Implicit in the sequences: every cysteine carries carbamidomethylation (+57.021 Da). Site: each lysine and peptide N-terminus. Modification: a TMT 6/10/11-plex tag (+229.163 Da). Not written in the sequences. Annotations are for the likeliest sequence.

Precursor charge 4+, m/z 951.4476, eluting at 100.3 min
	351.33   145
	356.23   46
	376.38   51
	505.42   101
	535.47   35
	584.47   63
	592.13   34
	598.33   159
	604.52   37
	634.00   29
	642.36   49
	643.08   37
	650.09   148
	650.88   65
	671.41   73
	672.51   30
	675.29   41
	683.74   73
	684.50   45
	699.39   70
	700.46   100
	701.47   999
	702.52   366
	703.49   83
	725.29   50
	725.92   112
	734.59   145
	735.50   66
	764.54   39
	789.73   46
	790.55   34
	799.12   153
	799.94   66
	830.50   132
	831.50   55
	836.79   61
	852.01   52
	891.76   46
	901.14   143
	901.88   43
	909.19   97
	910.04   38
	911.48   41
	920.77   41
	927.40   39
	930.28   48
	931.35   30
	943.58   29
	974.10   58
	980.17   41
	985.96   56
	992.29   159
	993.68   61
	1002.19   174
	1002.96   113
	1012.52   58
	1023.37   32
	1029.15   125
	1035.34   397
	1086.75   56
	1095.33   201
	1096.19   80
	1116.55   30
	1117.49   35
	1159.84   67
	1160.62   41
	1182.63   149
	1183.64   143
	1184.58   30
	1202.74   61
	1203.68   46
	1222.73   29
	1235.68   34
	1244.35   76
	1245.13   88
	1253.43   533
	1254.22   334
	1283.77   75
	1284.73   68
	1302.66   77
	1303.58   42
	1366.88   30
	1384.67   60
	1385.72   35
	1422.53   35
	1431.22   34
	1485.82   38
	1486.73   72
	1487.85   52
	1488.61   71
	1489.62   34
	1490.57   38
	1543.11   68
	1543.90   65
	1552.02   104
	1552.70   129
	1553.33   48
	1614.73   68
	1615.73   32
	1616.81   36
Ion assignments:
  376.38 y1
  505.42 y2
  604.52 y3
  701.47 y4
  351.33 y4 2+
  830.50 y5
  943.58 y6
  650.09 y9 2+
  700.46 y10 2+
  909.19 y13 2+
  1002.19 y15 2+
  1095.33 y17 2+
  584.47 b4
  671.41 b5
  1012.52 b8
  1182.63 b10
  1283.77 b11
  1384.67 b12
  1485.82 b13
  1614.73 b14
  901.14 b16 2+
  1253.43 b22 2+
  1552.02 b27 2+
  356.23 a2
  672.51 b5 13C
  702.52 y4 13C
  831.50 y5 13C
  1284.73 b11 13C
  1385.72 b12 13C
  1615.73 b14 13C
Leading candidate: GPAESPDEGITTTEGEGECEQTPEELEPVEK (very strong)
Modified residues: only the fixed ones
Chemical formula: C153[13C]8H254N36[15N]2O65S
Calculated monoisotopic mass: 3801.7668 Da
Explained intensity: 46%
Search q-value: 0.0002

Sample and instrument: The origin of the sample is Homo sapiens. Enzyme: trypsin. Fragment spectra were generated by CID and measured on Orbitrap Fusion Lumos. Fragment m/z values are accurate only to about 0.5.